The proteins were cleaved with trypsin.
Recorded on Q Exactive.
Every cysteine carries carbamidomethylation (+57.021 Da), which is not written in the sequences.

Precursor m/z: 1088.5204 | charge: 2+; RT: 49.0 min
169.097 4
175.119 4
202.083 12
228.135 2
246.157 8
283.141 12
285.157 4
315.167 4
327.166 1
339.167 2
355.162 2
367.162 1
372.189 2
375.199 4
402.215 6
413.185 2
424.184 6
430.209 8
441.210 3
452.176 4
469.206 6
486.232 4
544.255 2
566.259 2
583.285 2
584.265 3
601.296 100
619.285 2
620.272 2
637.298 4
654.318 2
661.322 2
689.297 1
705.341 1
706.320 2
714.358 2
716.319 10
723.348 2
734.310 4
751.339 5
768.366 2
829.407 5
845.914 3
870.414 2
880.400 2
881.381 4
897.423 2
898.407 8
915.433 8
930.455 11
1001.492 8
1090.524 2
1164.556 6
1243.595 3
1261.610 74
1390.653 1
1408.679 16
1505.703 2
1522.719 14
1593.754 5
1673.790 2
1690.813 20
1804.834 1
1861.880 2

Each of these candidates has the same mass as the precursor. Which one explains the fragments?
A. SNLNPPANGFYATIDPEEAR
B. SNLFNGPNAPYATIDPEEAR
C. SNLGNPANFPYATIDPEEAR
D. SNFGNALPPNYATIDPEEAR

Option C, SNLGNPANFPYATIDPEEAR. Count the b and y ions that match: 12 for A, 14 for B, 24 for C and 10 for D.

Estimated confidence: almost certain
Fragment annotation:
ion	m/z
PA internal	169.10
y1	175.12
b2	202.08
NL internal	228.14
y2	246.16
NPA internal	283.14
NLG internal	285.16
b3	315.17
b4-17	355.16
b4	372.19
y3	375.20
PANF internal	430.21
b5-17	469.21
b5	486.23
b6-17	566.26
b6	583.29
y5-17	584.27
y5	601.30
b7-17	637.30
b7	654.32
PYATID internal	661.32
y6	716.32
b8-17	751.34
b8	768.37
y7	829.41
y15^2+	845.91
b9-18	897.42
b9-17	898.41
b9	915.43
y8	930.46
y9	1001.49
y10	1164.56
y11-18	1243.60
y11	1261.61
y12	1408.68
y13-17	1505.70
y13	1522.72
y14	1593.75
y15-17	1673.79
y15	1690.81
y17	1861.88